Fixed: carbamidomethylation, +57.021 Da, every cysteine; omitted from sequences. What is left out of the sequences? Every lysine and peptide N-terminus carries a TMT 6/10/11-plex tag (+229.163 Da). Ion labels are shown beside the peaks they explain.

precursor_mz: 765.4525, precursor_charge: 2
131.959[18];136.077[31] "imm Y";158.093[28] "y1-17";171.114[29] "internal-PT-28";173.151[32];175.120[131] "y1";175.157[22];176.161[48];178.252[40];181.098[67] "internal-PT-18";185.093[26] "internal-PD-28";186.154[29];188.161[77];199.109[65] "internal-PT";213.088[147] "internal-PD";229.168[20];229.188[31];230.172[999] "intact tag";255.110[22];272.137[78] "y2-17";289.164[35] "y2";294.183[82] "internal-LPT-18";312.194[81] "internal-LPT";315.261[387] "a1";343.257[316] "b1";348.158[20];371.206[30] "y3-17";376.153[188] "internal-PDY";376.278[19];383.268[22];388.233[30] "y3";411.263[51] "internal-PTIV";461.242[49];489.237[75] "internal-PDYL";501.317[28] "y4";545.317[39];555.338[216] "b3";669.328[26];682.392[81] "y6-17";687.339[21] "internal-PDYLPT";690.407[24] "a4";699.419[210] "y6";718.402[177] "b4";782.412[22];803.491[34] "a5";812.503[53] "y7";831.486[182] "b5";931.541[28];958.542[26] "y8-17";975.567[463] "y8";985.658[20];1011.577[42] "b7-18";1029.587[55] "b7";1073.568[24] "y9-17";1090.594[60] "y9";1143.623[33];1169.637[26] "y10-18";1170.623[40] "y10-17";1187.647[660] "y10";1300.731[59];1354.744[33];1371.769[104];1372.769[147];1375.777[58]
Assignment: LPDYLPTIVNR
Probability: 99%
Chemical formula: C68[13C]4H117N16[15N]O19
Theoretical neutral mass: 1528.8816 Da
Precursor mass error: +5.8 ppm
Intensity explained: 84%
Backbone bonds with an ion: 9 of 10
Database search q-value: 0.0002
Stretches of unproven order: P6-T7

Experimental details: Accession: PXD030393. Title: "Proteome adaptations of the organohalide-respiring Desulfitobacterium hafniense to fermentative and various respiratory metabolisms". Species of origin: Desulfitobacterium hafniense DCB-2. Conditions of this sample: strain: DCB-2; material: cells; extract: OFF-Gel peptide fraction; fraction: 07. Proteolytic enzyme: trypsin. Mass spectrometer: Orbitrap Fusion Lumos. Fragmentation method: HCD.